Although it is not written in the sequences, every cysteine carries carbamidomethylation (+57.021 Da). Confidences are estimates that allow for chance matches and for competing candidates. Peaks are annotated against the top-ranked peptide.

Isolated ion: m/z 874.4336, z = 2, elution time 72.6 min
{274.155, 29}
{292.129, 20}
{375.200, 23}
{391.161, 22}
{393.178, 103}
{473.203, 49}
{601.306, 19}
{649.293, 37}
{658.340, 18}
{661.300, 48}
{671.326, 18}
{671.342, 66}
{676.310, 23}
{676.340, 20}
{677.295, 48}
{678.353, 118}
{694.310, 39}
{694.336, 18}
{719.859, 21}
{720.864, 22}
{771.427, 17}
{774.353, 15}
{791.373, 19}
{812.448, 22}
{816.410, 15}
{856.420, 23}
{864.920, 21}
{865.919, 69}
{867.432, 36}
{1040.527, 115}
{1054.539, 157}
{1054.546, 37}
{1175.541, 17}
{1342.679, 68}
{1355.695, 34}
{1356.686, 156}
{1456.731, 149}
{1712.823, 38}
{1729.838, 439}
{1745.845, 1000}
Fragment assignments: nothing assigned
Best match: no peptide assigned

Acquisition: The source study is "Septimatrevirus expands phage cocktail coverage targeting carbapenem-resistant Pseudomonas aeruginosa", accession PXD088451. The peptides result from digestion with trypsin. The instrument in this experiment was timsTOF HT.